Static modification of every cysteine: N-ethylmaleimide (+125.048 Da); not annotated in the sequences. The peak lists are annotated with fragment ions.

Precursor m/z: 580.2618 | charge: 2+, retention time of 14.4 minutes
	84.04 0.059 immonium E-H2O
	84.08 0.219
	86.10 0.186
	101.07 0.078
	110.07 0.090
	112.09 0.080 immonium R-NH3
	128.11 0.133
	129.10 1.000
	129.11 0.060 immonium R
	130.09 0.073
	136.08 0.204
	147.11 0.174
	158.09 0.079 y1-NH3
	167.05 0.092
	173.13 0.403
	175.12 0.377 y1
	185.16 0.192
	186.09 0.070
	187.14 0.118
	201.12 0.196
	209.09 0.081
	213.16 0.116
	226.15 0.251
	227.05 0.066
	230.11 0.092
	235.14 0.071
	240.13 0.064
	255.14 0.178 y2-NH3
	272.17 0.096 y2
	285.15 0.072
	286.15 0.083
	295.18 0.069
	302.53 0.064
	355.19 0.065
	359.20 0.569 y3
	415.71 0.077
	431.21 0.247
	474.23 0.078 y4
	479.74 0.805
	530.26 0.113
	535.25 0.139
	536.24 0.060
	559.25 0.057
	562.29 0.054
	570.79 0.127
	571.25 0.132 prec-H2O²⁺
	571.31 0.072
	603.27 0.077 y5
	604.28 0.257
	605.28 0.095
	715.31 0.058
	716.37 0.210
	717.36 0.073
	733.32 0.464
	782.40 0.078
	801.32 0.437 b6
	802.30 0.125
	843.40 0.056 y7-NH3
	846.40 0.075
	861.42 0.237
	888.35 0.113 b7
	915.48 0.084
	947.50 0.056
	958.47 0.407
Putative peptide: CATREDSPR
How sure: confident
Modified residues: only the fixed ones
Elemental formula: C45H74N16O18S
Mass error: +0.2 ppm
Intensity explained: 22%
Bond coverage: 5 of 8
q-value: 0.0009
Protein's organism: Rattus norvegicus
Order taken from the database: C1-R4

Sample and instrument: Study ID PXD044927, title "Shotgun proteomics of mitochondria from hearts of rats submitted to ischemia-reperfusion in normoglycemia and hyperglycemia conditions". Sampled organism(s): Rattus norvegicus. Study of how hyperglycemia affects heart sensitivity to ischemia-reperfusion. Isolated rat hearts were perfused ex vivo with normoglycemic or hyperglycemic Krebs-Henseleit buffer and submitted to ischemia-reperfusion, and cardiac mitochondria were analysed by label-free shotgun proteomics. Sample conditions: material: cardiac mitochondria; treatment: ex vivo ischemia-reperfusion; medium: hyperglycemic Krebs-Henseleit buffer. The digesting enzyme was trypsin. Analysis was carried out on Q Exactive HF.